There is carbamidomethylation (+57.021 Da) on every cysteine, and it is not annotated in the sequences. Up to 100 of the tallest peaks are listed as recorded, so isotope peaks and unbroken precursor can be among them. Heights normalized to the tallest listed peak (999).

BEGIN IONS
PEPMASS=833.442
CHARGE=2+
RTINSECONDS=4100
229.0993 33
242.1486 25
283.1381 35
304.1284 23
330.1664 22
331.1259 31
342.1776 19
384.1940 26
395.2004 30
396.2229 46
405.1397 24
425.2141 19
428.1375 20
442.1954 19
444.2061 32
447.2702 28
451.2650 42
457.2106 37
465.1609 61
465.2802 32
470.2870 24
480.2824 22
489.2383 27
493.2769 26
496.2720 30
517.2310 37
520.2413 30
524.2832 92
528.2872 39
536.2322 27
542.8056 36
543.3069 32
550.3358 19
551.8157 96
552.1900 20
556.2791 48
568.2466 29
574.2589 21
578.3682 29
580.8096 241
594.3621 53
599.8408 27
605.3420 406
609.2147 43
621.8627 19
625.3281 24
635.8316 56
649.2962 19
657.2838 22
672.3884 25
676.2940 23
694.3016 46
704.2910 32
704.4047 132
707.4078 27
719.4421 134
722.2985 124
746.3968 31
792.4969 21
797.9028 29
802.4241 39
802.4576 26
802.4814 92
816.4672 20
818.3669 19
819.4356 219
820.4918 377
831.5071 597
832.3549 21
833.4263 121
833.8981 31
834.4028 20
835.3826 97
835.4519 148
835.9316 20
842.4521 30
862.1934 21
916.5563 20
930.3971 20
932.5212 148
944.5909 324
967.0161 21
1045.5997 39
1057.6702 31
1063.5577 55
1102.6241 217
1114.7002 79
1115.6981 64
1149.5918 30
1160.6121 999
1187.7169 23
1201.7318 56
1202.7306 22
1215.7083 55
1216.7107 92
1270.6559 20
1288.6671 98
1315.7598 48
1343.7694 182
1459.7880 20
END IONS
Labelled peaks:
- 451.2650: y3
- 550.3358: y4
- 831.5071: y7
- 944.5909: y8
- 1057.6702: y9
- 1114.7002: y10
- 1201.7318: y11
- 465.1609: b4
- 552.1900: b5
- 609.2147: b6
- 722.2985: b7
- 835.3826: b8
- 704.2910: b7-H2O
- 694.3016: a7
- 1115.6981: y10 13C
- 1202.7306: y11 13C
Top candidate: ADYDSGIIPLAVLYR
P(correct): 99%
Modified residues: none
Calculated monoisotopic mass: 1664.8774 Da
Precursor neutral mass: 1664.869 Da
Stretches of unproven order: A1-D4, P9-A11, L13-R15

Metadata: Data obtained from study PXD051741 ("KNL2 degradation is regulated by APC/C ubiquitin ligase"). The origin of the sample is Arabidopsis thaliana. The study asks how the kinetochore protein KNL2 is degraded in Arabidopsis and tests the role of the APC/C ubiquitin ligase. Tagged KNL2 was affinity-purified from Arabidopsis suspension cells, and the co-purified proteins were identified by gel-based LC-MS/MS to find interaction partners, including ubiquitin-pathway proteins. Sample conditions: extract: IgG bead affinity purification, in-gel tryptic digest. Cleavage enzyme: trypsin. Spectrometer: maXis.